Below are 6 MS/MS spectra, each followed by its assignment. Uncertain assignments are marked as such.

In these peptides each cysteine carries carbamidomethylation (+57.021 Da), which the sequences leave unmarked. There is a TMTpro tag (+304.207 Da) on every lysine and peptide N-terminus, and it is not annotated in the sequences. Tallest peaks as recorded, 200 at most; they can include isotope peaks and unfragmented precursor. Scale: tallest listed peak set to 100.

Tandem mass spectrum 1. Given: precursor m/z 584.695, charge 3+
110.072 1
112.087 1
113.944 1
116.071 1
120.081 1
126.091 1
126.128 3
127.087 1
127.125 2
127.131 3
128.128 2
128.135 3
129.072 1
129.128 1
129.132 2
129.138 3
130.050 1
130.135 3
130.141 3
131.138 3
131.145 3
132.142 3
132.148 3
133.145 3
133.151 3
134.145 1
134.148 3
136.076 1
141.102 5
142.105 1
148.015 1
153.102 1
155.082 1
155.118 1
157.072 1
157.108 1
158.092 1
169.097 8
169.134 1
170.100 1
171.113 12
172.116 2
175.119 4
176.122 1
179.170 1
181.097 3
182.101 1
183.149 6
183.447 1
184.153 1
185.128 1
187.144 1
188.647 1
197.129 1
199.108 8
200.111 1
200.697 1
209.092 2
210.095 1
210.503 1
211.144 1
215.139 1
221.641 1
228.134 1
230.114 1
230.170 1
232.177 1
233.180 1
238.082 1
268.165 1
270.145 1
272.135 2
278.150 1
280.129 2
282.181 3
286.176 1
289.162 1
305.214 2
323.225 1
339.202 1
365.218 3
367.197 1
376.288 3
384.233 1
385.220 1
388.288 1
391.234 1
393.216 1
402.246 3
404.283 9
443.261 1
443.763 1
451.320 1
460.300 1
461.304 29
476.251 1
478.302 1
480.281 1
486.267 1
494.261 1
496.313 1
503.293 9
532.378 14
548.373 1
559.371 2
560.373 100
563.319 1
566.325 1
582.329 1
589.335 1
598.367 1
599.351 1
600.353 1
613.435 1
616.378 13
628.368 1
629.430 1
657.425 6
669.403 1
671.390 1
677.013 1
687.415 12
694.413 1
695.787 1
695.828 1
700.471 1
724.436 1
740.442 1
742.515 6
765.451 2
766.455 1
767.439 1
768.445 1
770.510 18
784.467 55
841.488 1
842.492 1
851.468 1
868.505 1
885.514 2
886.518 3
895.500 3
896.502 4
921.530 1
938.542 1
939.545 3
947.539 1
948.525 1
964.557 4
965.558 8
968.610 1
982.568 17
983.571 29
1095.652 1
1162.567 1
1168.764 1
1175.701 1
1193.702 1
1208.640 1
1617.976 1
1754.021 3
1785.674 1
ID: VGVPIPTPALTINR - 0.99
Modifications: only the fixed ones; Residues whose order the peaks leave open: none
Matched peaks: 560.373 is b3 | 784.467 is y7 | 461.304 is b2 | 770.510 is b5 | 982.568 is y9 | 532.378 is a3 | 616.378 is y5 | 171.113 is int PT-CO | 687.415 is y6 | 404.283 is b1 | 503.293 is y4 | 199.108 is int PT | 169.097 is int PA | 657.425 is b4 | 742.515 is a5 | 183.149 is int PI-CO | 141.102 is int PA-CO | 175.119 is y1 | 964.557 is y9-H2O | 181.097 is int PT-H2O | 376.288 is a1 | 129.138 is reporter | 132.142 is reporter | 128.135 is reporter | 127.131 is reporter | 130.135 is reporter | 131.145 is reporter | 132.148 is reporter | 131.138 is reporter | 134.148 is reporter | 126.128 is reporter | 130.141 is reporter | 133.151 is reporter | 282.181 is int PAL | 133.145 is reporter | 402.246 is y3 | 129.132 is reporter | 127.125 is reporter | 272.135 is y2-NH3 | 128.128 is reporter | 305.214 is tag ion | 885.514 is y8 | 172.116 is int PT-CO+i | 289.162 is y2 | 211.144 is int PI | 200.111 is int PT+i | 767.439 is y7-NH3 | 367.197 is int PTPA | 170.100 is int PA+i | 1095.652 is y10 | 184.153 is int PI-CO+i | 158.092 is y1-NH3 | 598.367 is y5-H2O | 486.267 is y4-NH3 | 443.763 is y8^2+i | 384.233 is y3-H2O | 443.261 is y8^2 | 496.313 is int PALTI | 385.220 is y3-NH3 | 215.139 is int LT | 968.610 is b7 | 142.105 is int PA-CO+i | 187.144 is int LT-CO | 270.145 is int TPA | 176.122 is y1+i | 268.165 is int ALT-H2O | 599.351 is y5-NH3 | 112.087 is imm R-NH3 | 182.101 is int PT-H2O+i | 286.176 is int ALT | 480.281 is int PTPAL | 629.430 is a4 | 669.403 is y6-H2O | 157.108 is y1-H2O | 185.128 is int AL | 169.134 is int VP-CO | 129.128 is reporter | 228.134 is int IN | 134.145 is reporter | 197.129 is int VP

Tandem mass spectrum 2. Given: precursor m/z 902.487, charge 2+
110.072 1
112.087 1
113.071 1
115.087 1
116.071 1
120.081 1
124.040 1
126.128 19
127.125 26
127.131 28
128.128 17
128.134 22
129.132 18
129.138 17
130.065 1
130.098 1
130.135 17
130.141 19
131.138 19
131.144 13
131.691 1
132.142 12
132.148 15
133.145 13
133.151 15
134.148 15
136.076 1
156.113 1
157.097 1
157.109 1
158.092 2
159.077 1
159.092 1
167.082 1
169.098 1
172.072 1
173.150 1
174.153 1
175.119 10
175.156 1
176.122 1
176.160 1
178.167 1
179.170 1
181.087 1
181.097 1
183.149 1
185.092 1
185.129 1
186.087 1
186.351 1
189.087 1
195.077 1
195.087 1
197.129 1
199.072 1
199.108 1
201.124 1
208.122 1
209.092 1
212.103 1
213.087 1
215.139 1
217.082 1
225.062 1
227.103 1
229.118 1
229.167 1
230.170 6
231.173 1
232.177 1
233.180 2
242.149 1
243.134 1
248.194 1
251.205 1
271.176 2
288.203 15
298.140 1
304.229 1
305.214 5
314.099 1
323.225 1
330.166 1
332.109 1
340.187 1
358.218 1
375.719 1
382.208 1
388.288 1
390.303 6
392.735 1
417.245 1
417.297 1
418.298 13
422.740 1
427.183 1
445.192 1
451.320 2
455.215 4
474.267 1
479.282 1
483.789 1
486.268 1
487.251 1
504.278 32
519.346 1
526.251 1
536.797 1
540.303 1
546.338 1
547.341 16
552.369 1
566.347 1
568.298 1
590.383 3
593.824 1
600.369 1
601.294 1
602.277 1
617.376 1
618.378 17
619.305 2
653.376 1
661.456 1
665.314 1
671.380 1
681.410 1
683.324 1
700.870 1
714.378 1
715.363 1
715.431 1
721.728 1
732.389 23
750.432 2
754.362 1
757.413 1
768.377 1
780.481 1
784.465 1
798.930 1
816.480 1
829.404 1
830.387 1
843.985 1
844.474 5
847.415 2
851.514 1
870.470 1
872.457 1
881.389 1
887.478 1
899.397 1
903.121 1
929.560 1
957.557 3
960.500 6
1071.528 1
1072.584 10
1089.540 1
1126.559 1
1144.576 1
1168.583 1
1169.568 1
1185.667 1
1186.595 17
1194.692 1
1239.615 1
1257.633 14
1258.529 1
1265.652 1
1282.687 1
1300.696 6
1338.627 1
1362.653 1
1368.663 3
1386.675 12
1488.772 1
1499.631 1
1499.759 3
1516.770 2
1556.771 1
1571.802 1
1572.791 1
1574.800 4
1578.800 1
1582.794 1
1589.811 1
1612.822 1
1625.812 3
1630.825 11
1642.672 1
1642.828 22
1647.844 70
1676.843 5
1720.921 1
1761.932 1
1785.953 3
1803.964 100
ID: LEAPELDIDSELR - 0.99
Modifications: only the fixed ones; Residues whose order the peaks leave open: none
Matched peaks: 1803.964 is precursor | 504.278 is y4 | 127.131 is reporter | 127.125 is reporter | 732.389 is y6 | 128.134 is reporter | 130.141 is reporter | 126.128 is reporter | 131.138 is reporter | 129.132 is reporter | 1186.595 is y10 | 129.138 is reporter | 618.378 is b3 | 130.135 is reporter | 128.128 is reporter | 547.341 is b2 | 132.148 is reporter | 133.151 is reporter | 288.203 is y2 | 134.148 is reporter | 1257.633 is y11 | 418.298 is b1 | 131.144 is reporter | 133.145 is reporter | 1386.675 is y12 | 132.142 is reporter | 175.119 is y1 | 1072.584 is b7 | 1300.696 is b9 | 390.303 is a1 | 960.500 is y8 | 305.214 is tag ion | 844.474 is b5 | 455.215 is int PELD | 1368.663 is y12-H2O | 590.383 is a3 | 957.557 is b6 | 271.176 is y2-NH3 | 847.415 is y7 | 1516.770 is b11 | 619.305 is y5 | 158.092 is y1-NH3 | 519.346 is a2 | 683.324 is int PELDID | 227.103 is int PE | 1239.615 is y11-H2O | 830.387 is y7-NH3 | 1089.540 is y9 | 602.277 is y5-NH3 | 1169.568 is y10-NH3 | 417.245 is y3 | 1185.667 is b8 | 229.118 is int LD | 487.251 is y4-NH3 | 486.268 is y4-H2O | 112.087 is imm R-NH3 | 217.082 is int SE | 340.187 is int PEL | 568.298 is int PELDI | 157.109 is y1-H2O | 427.183 is int EAPE | 201.124 is int LD-CO | 330.166 is int SEL | 714.378 is y6-H2O | 332.109 is int DSE | 816.480 is a5 | 445.192 is int IDSE | 314.099 is int DSE-H2O | 199.108 is int PE-CO | 715.431 is b4 | 1168.583 is y10-H2O | 298.140 is int EAP | 929.560 is a6 | 199.072 is int SE-H2O | 601.294 is y5-H2O | 176.122 is y1+i | 829.404 is y7-H2O | 715.363 is y6-NH3 | 1071.528 is y9-H2O | 1282.687 is b9-H2O | 189.087 is int SE-CO | 243.134 is int EL | 215.139 is int EL-CO | 600.369 is b3-H2O | 169.098 is int AP | 1488.772 is a11 | 209.092 is int PE-H2O

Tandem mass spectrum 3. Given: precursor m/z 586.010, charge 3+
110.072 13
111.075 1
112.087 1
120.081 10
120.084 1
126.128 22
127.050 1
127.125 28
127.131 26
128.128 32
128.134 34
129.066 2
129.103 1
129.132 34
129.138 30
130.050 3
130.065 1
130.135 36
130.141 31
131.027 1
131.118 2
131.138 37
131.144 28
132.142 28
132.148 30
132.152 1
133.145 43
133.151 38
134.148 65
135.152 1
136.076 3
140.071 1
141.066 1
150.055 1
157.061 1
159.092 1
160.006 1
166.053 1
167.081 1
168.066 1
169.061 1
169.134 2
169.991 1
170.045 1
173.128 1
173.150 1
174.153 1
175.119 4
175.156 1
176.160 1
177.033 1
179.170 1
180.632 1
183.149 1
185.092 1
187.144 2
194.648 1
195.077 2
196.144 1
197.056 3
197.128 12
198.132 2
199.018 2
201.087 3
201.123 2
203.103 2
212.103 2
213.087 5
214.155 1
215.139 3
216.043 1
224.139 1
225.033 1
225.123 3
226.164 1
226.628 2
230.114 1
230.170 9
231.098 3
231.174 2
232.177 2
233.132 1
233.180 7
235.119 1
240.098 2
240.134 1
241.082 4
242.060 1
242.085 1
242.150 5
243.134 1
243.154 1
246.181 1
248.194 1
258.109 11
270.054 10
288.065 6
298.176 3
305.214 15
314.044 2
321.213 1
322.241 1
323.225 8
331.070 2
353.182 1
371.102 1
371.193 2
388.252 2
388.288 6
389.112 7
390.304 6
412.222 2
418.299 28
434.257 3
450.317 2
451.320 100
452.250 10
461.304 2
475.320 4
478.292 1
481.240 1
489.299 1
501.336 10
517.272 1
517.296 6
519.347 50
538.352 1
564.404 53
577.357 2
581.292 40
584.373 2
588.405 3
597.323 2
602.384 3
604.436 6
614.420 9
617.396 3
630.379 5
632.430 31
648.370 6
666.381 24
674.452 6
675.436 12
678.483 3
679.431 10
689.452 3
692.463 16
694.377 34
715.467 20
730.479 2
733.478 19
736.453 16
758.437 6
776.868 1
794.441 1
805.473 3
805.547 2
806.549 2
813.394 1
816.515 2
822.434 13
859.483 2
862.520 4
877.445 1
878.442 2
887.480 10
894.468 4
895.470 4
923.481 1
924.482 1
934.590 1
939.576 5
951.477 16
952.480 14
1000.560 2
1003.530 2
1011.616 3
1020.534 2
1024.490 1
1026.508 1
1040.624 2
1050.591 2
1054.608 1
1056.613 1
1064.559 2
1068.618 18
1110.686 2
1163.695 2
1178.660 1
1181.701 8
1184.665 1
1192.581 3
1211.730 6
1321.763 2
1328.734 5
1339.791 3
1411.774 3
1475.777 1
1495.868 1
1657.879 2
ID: M(+15.99)ELQEIQLK - 0.50 or M(+15.99)EIQEIQLK - 0.45
Matched peaks for the first candidate: 451.320 is y1 | 134.148 is reporter | 564.404 is y2 | 133.145 is reporter | 581.292 is b2 | 133.151 is reporter | 131.138 is reporter | 130.135 is reporter | 694.377 is b3 | 128.134 is reporter | 129.132 is reporter | 128.128 is reporter | 130.141 is reporter | 132.148 is reporter | 129.138 is reporter | 131.144 is reporter | 132.142 is reporter | 127.125 is reporter | 127.131 is reporter | 666.381 is a3 | 126.128 is reporter | 951.477 is b5 | 692.463 is y3 | 305.214 is tag ion | 952.480 is b5+i | 822.434 is b4 | 675.436 is y3-NH3 | 452.250 is b1 | 887.480 is b5-CH4SO | 517.296 is b2-CH4SO | 674.452 is y3-H2O | 758.437 is b4-CH4SO | 630.379 is b3-CH4SO | 1064.559 is b6 | 371.193 is int ELQ | 805.547 is y4 | 1000.560 is b6-CH4SO | 924.482 is a5+i | 923.481 is a5 | 353.182 is int ELQ-H2O | 794.441 is a4 | 934.590 is y5 | 135.152 is reporter | 132.152 is reporter | 226.164 is y1^2

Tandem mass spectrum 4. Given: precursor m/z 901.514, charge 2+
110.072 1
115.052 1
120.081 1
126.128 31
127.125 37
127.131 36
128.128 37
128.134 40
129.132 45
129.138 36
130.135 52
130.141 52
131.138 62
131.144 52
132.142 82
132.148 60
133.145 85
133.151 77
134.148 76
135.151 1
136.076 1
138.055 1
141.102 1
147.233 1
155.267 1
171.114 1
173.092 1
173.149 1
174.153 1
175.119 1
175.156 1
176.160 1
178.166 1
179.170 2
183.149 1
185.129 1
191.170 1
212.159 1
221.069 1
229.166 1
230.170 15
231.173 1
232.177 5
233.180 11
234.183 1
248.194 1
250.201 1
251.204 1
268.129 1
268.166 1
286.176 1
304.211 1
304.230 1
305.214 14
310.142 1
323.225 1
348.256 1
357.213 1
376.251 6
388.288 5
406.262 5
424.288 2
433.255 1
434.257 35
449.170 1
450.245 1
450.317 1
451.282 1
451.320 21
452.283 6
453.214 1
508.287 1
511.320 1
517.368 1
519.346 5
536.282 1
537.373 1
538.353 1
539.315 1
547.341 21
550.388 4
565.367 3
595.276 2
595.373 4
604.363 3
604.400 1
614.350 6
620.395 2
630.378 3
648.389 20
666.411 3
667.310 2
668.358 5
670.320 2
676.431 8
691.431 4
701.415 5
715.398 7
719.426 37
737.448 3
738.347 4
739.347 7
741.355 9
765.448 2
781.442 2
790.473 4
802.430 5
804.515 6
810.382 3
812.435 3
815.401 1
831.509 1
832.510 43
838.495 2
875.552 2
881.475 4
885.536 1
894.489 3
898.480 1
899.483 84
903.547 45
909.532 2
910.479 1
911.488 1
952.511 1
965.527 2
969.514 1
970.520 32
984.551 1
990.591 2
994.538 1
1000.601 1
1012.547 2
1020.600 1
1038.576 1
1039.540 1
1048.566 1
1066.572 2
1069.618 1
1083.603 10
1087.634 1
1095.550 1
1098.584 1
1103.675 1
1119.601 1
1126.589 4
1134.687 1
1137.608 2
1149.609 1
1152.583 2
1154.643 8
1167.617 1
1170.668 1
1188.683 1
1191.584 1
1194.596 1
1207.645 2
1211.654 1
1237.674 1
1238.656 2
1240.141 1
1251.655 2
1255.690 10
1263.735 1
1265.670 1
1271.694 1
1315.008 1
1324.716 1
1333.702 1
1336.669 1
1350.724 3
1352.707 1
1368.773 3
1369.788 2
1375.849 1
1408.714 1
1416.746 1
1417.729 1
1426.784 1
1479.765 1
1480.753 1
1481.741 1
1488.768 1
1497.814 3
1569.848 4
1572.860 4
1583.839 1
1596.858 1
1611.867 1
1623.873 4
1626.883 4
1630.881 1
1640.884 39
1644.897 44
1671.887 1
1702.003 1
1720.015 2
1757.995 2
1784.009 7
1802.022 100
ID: ACYLSINPQK - 0.65 or something else - 0.35
Matched peaks: 1802.022 is precursor | 133.145 is reporter | 132.142 is reporter | 133.151 is reporter | 134.148 is reporter | 131.138 is reporter | 132.148 is reporter | 130.135 is reporter | 130.141 is reporter | 131.144 is reporter | 129.132 is reporter | 128.134 is reporter | 128.128 is reporter | 127.125 is reporter | 127.131 is reporter | 129.138 is reporter | 126.128 is reporter | 451.320 is y1 | 305.214 is tag ion | 676.431 is y3 | 452.283 is y5^2 | 376.251 is b1 | 1126.589 is b7 | 790.473 is y4 | 812.435 is b4 | 990.591 is y6 | 1012.547 is b6 | 348.256 is a1 | 994.538 is b6-H2O | 536.282 is b2 | 1103.675 is y7 | 135.151 is reporter | 508.287 is a2 | 984.551 is a6 | 136.076 is imm Y

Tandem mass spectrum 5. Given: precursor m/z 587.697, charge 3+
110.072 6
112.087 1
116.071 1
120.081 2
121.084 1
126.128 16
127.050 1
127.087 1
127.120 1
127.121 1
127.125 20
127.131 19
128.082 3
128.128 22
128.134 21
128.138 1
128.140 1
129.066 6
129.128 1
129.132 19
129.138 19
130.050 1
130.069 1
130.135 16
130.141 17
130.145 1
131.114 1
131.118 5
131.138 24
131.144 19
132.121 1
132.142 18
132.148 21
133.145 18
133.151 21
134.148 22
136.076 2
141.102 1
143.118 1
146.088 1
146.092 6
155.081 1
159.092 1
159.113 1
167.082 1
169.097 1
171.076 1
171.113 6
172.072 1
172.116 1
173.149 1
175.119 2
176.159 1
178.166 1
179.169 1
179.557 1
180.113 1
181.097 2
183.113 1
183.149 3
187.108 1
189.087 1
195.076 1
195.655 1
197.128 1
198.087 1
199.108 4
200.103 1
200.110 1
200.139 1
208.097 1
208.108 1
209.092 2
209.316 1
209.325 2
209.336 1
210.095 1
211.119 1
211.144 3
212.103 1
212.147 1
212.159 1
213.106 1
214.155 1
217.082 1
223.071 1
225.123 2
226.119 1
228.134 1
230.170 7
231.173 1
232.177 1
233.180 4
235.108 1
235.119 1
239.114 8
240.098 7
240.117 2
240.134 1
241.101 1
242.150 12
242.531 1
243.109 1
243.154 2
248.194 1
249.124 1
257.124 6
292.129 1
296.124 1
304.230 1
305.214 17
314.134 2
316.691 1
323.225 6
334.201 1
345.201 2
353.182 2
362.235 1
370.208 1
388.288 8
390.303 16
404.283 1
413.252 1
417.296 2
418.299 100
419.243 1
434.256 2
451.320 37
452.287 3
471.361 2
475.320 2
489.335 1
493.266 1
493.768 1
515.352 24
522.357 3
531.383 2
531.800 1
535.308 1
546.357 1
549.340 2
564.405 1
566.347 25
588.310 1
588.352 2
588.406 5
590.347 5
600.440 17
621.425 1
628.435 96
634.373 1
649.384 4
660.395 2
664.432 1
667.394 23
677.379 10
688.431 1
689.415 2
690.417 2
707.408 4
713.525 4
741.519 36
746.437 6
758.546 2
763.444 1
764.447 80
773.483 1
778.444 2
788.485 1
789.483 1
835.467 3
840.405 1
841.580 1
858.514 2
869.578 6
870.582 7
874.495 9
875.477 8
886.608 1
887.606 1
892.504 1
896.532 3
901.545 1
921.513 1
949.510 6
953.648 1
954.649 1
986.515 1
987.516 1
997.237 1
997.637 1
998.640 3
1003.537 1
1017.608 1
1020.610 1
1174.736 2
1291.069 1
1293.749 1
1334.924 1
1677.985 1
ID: LPILQQPTDK - 0.99
Modifications: only the fixed ones; Residues whose order the peaks leave open: none
Matched peaks: 418.299 is b1 | 628.435 is b3 | 764.447 is y4 | 451.320 is y1 | 741.519 is b4 | 566.347 is y2 | 131.138 is reporter | 515.352 is b2 | 667.394 is y3 | 128.128 is reporter | 134.148 is reporter | 132.148 is reporter | 128.134 is reporter | 133.151 is reporter | 127.125 is reporter | 129.138 is reporter | 131.144 is reporter | 129.132 is reporter | 127.131 is reporter | 133.145 is reporter | 132.142 is reporter | 305.214 is tag ion | 600.440 is a3 | 130.141 is reporter | 130.135 is reporter | 126.128 is reporter | 390.303 is a1 | 242.150 is int LQ | 874.495 is y5-H2O | 875.477 is y5-NH3 | 171.113 is int PT-CO | 257.124 is int QQ | 746.437 is y4-H2O | 869.578 is b5 | 713.525 is a4 | 199.108 is int PT | 649.384 is y3-H2O | 452.287 is int PILQ | 211.144 is int PI | 183.149 is int PI-CO | 243.154 is int LQ+i | 314.134 is int PTD | 181.097 is int PT-H2O | 841.580 is a5 | 892.504 is y5 | 217.082 is int TD | 370.208 is int LQQ | 172.116 is int PT-CO+i | 1003.537 is y6-NH3 | 296.124 is int PTD-H2O | 997.637 is b6 | 334.201 is y3^2 | 226.119 is int QP | 127.121 is reporter | 189.087 is int TD-CO | 130.145 is reporter | 128.140 is reporter | 200.110 is int PT+i | 129.128 is reporter | 214.155 is int LQ-CO | 212.147 is int PI+i | 127.120 is reporter | 128.138 is reporter | 1293.749 is b9-NH3

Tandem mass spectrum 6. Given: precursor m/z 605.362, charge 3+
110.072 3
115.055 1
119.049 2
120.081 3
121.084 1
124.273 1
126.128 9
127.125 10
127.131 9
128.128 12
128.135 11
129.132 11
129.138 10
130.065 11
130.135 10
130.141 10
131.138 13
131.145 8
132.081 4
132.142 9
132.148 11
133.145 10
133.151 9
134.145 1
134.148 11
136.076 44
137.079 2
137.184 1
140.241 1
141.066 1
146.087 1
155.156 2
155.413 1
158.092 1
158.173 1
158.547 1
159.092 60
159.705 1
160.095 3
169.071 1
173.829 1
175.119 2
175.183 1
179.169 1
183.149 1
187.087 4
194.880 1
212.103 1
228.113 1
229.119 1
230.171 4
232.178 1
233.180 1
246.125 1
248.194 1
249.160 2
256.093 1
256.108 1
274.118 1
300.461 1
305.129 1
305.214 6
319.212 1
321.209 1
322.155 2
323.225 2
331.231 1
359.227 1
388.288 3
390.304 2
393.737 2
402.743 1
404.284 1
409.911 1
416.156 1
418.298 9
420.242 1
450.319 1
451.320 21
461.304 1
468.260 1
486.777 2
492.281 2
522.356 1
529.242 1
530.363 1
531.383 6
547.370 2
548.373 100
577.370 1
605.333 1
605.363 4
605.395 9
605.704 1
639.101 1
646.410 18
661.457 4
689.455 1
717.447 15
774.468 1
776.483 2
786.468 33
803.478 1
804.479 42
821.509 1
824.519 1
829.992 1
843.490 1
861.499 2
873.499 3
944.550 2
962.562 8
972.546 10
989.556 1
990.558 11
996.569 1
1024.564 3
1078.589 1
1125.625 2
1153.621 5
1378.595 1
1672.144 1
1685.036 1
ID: LLDASWYLPK - 0.99
Modifications: only the fixed ones; Residues whose order the peaks leave open: none
Matched peaks: 548.373 is y2 | 159.092 is imm W | 136.076 is imm Y | 804.479 is b5 | 786.468 is b5-H2O | 451.320 is y1 | 646.410 is b3 | 717.447 is b4 | 131.138 is reporter | 128.128 is reporter | 134.148 is reporter | 990.558 is b6 | 132.148 is reporter | 129.132 is reporter | 128.135 is reporter | 127.125 is reporter | 130.135 is reporter | 129.138 is reporter | 972.546 is b6-H2O | 130.141 is reporter | 133.145 is reporter | 132.142 is reporter | 127.131 is reporter | 133.151 is reporter | 418.298 is b1 | 126.128 is reporter | 131.145 is reporter | 962.562 is a6 | 305.214 is tag ion | 531.383 is b2 | 1153.621 is b7 | 605.363 is precursor^3 | 661.457 is y3 | 160.095 is imm W+i | 776.483 is a5 | 390.304 is a1 | 137.079 is imm Y+i | 1125.625 is a7 | 256.108 is int SW-H2O | 274.118 is int SW | 134.145 is reporter | 824.519 is y4 | 530.363 is y2-H2O | 331.231 is y3^2 | 689.455 is a4 | 246.125 is int SW-CO | 229.119 is int LD

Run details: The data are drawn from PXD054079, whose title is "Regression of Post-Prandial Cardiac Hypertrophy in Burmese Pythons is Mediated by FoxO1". Derived from Python bivittatus. Proteins were cut into peptides with trypsin. Spectra from Q Exactive HF-X. These are deconvoluted peaks, so an ion of higher charge, the precursor included, can appear at its 1+ m/z.